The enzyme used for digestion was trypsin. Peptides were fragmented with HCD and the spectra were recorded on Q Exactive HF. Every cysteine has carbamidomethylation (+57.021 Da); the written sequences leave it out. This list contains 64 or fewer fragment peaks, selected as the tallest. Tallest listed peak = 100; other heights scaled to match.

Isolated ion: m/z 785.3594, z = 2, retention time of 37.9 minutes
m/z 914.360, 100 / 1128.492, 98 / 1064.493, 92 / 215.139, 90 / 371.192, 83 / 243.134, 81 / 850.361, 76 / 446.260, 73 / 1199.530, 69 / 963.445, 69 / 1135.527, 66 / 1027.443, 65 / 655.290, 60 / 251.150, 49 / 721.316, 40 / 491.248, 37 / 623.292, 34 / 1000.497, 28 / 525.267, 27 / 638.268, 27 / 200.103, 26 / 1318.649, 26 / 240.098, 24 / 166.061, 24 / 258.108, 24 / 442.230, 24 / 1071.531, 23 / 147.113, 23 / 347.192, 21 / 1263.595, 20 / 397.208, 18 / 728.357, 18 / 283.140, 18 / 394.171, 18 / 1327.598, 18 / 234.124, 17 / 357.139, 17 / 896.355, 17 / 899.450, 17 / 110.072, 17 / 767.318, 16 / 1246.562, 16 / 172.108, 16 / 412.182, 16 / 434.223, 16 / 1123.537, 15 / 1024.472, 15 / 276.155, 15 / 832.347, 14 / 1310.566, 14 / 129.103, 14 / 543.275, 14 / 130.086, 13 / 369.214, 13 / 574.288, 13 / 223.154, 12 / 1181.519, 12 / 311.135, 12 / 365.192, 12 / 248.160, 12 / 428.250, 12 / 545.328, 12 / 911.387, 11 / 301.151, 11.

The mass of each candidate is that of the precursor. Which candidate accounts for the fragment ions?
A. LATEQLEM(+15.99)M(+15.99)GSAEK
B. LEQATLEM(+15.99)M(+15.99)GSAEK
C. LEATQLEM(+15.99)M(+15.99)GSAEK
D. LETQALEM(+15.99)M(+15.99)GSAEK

(B)

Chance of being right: 0.99
Explained peaks: 129.103 (y1-H2O); 130.086 (y1-NH3); 147.113 (y1); 172.108 (internal QA-CO); 200.103 (internal QA); 215.139 (a2); 240.098 (internal EQ-H2O); 243.134 (b2); 258.108 (internal EQ); 276.155 (y2); 283.140 (internal QAT-H2O); 301.151 (internal QAT); 347.192 (y3); 371.192 (b3); 434.223 (y4); 442.230 (b4); 491.248 (y5); 525.267 (b5-H2O); 543.275 (b5); 655.290 (y12-H2O 2+); 721.316 (y7-CH4SO); 850.361 (y8-CH4SO); 896.355 (y8-H2O); 914.360 (y8); 963.445 (y9-CH4SO); 1027.443 (y9); 1064.493 (y10-CH4SO); 1128.492 (y10); 1135.527 (y11-CH4SO); 1181.519 (y11-H2O); 1199.530 (y11); 1263.595 (y12-CH4SO); 1310.566 (y12-NH3); 1327.598 (y12)
Probable co-eluting peptide: IHNSDTDAGIVPTTK (2+), giving 248.160 (y2); 251.150 (b2); 365.192 (b3); 446.260 (y4); 545.328 (y5); 911.387 (b9); 1024.472 (b10); 1123.537 (b11); 1318.649 (y13)